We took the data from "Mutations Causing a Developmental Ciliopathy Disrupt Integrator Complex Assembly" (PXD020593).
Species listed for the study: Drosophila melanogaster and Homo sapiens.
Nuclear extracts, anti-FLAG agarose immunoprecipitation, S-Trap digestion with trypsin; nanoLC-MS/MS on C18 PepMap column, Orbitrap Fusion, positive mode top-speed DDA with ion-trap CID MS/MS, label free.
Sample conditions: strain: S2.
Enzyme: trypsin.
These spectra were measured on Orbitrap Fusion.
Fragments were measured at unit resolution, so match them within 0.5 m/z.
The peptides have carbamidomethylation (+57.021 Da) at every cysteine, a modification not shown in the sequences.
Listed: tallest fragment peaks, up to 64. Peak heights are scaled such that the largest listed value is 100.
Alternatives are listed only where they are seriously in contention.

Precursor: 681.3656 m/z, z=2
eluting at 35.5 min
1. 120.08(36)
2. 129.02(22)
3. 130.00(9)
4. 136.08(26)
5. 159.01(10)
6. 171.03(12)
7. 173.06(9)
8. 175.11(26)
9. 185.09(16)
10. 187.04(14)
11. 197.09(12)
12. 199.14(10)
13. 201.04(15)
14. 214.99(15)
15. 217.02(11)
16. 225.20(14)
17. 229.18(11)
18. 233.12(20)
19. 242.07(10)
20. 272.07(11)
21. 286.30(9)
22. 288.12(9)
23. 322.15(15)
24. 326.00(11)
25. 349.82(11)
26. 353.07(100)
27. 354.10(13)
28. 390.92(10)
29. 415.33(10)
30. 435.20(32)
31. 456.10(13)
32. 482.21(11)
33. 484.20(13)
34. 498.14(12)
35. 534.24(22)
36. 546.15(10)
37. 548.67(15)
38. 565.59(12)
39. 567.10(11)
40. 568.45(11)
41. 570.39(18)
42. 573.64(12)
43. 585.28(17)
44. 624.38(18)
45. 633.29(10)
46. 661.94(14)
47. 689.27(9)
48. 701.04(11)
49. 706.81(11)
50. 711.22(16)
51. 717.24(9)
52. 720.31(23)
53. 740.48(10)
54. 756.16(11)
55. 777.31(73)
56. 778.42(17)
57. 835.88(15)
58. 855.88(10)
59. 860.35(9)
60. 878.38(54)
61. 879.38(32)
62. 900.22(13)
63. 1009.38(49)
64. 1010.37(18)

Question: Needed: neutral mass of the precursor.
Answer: The expression (m/z − 1.00728) × 2 evaluates to 1360.717 Da.

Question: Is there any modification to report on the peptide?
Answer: Yes. Modification entry: cyclisation to pyroglutamate on the N-terminus.

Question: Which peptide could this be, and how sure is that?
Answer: [Gln->pyro-Glu]-QLQMTGSVVLFR
Reliability: confident

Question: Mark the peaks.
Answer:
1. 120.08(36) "imm F"
2. 129.02(22) "unassigned"
3. 130.00(9) "unassigned"
4. 136.08(26) "unassigned"
5. 159.01(10) "unassigned"
6. 171.03(12) "unassigned"
7. 173.06(9) "unassigned"
8. 175.11(26) "y1"
9. 185.09(16) "unassigned"
10. 187.04(14) "unassigned"
11. 197.09(12) "a2"
12. 199.14(10) "unassigned"
13. 201.04(15) "unassigned"
14. 214.99(15) "unassigned"
15. 217.02(11) "unassigned"
16. 225.20(14) "unassigned"
17. 229.18(11) "unassigned"
18. 233.12(20) "unassigned"
19. 242.07(10) "unassigned"
20. 272.07(11) "unassigned"
21. 286.30(9) "unassigned"
22. 288.12(9) "unassigned"
23. 322.15(15) "y2"
24. 326.00(11) "unassigned"
25. 349.82(11) "unassigned"
26. 353.07(100) "b3"
27. 354.10(13) "b3 13C"
28. 390.92(10) "unassigned"
29. 415.33(10) "unassigned"
30. 435.20(32) "y3"
31. 456.10(13) "a4"
32. 482.21(11) "unassigned"
33. 484.20(13) "b4"
34. 498.14(12) "unassigned"
35. 534.24(22) "y4"
36. 546.15(10) "unassigned"
37. 548.67(15) "unassigned"
38. 565.59(12) "unassigned"
39. 567.10(11) "b5-H2O"
40. 568.45(11) "unassigned"
41. 570.39(18) "unassigned"
42. 573.64(12) "unassigned"
43. 585.28(17) "b5"
44. 624.38(18) "unassigned"
45. 633.29(10) "y5"
46. 661.94(14) "unassigned"
47. 689.27(9) "unassigned"
48. 701.04(11) "unassigned"
49. 706.81(11) "unassigned"
50. 711.22(16) "b7-H2O"
51. 717.24(9) "unassigned"
52. 720.31(23) "y6"
53. 740.48(10) "unassigned"
54. 756.16(11) "unassigned"
55. 777.31(73) "y7"
56. 778.42(17) "y7 13C"
57. 835.88(15) "unassigned"
58. 855.88(10) "unassigned"
59. 860.35(9) "unassigned"
60. 878.38(54) "y8"
61. 879.38(32) "y8 13C"
62. 900.22(13) "unassigned"
63. 1009.38(49) "y9"
64. 1010.37(18) "y9 13C"

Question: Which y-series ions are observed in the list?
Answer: y1, y2, y3, y4, y5, y6, y7, y8 and y9.

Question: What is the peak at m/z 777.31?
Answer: m/z 777.31 corresponds to y7, i.e. the last 7 residues (GSVVLFR), charge 1+.

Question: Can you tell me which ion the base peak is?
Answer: For m/z 353.07, the assignment is b3: the first 3 residues (QLQ), charge 1+.